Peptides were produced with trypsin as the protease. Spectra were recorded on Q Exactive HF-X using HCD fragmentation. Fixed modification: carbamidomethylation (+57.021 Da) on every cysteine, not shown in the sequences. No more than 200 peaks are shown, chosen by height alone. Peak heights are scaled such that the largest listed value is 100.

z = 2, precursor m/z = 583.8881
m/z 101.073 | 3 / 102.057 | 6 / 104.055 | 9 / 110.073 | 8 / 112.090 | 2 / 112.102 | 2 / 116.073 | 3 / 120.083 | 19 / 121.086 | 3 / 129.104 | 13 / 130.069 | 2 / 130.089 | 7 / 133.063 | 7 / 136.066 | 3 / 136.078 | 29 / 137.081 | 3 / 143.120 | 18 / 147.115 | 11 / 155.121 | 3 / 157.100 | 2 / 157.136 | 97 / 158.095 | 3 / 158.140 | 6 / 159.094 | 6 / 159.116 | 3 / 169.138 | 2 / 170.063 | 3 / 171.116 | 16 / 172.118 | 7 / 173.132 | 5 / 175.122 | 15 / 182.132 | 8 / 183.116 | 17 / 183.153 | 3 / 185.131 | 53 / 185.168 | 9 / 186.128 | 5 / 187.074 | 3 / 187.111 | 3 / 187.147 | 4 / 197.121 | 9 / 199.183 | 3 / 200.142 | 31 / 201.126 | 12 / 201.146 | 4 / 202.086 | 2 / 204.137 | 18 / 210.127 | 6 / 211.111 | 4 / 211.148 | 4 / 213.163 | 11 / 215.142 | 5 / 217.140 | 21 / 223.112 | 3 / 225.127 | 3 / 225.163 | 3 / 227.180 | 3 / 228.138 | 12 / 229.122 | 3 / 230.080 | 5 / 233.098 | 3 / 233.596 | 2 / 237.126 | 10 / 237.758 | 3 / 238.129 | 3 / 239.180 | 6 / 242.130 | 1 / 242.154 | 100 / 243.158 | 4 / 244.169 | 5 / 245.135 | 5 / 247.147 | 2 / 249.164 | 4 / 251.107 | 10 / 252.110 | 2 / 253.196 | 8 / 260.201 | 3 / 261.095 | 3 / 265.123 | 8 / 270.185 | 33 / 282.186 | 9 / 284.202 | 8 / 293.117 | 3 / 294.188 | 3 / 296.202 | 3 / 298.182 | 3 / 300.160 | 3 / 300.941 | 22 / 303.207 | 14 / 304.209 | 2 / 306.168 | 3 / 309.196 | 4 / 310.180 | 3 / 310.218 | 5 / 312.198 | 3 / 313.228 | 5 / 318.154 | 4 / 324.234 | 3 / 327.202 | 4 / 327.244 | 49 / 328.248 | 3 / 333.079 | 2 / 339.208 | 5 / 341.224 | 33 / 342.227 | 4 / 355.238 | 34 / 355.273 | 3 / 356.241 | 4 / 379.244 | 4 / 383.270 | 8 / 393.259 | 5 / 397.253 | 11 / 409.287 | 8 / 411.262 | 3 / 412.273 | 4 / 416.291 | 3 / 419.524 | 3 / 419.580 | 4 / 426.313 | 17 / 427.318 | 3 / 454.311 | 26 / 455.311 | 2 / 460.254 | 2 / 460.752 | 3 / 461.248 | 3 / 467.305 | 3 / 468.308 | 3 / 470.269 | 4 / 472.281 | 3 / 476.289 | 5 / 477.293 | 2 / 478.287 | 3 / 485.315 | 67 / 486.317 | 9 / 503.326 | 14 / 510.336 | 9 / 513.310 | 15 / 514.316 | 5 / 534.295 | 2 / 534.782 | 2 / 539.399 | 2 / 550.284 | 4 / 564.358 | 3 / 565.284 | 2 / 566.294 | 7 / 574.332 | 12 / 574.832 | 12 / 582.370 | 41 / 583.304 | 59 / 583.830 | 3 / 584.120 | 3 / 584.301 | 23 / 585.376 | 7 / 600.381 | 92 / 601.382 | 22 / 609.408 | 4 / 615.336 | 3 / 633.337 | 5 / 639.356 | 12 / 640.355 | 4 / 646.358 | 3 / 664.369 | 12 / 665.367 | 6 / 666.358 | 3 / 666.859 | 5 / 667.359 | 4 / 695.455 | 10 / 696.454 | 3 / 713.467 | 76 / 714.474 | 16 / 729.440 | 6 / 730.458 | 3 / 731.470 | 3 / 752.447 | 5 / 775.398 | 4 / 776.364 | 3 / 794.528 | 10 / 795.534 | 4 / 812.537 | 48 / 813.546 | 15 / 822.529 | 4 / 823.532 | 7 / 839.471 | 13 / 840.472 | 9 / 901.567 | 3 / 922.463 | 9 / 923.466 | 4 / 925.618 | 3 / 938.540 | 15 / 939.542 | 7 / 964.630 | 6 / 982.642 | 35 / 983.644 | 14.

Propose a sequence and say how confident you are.
AIGLVLPSLVGK (99%)

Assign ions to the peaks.
| m/z | ion |
|---|---|
| 147.115 | y(1) |
| 204.137 | y(2) |
| 303.207 | y(3) |
| 416.291 | y(4) |
| 503.326 | y(5) |
| 600.381 | y(6) |
| 713.467 | y(7) |
| 812.537 | y(8) |
| 925.618 | y(9) |
| 982.642 | y(10) |
| 185.131 | b(2) |
| 242.154 | b(3) |
| 355.238 | b(4) |
| 454.311 | b(5) |
| 129.104 | y(1)-H2O |
| 130.089 | y(1)-NH3 |
| 186.128 | y(2)-H2O |
| 187.111 | y(2)-NH3 |
| 485.315 | y(5)-H2O |
| 695.455 | y(7)-H2O |
| 794.528 | y(8)-H2O |
| 964.630 | y(10)-H2O |
| 157.136 | a(2) |
| 327.244 | a(4) |
| 426.313 | a(5) |
| 143.120 | internal IG-CO |
| 157.100 | internal VG |
| 171.116 | internal IG |
| 173.132 | internal SL-CO |
| 183.116 | internal SL-H2O |
| 183.153 | internal LP-CO |
| 185.168 | internal LV-CO |
| 201.126 | internal SL |
| 211.148 | internal LP |
| 213.163 | internal LV |
| 270.185 | internal GLV |
| 284.202 | internal IGL |
| 298.182 | internal LPS |
| 310.218 | internal VLP |
| 383.270 | internal IGLV |
| 397.253 | internal VLPS |
| 158.140 | a(2) iso1 |
| 243.158 | b(3) iso1 |
| 304.209 | y(3) iso1 |
| 328.248 | a(4) iso1 |
| 356.241 | b(4) iso1 |
| 427.318 | a(5) iso1 |
| 455.311 | b(5) iso1 |
| 486.317 | y(5)-H2O iso1 |
| 601.382 | y(6) iso1 |
| 696.454 | y(7)-H2O iso1 |
| 714.474 | y(7) iso1 |
| 795.534 | y(8)-H2O iso1 |
| 813.546 | y(8) iso1 |
| 983.644 | y(10) iso1 |

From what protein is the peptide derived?
Glyceraldehyde-3-phosphate dehydrogenase (gap, A0A1D2K175, Brochothrix thermosphacta), residues 216 to 227 (not unique: other genes encoding it, 1).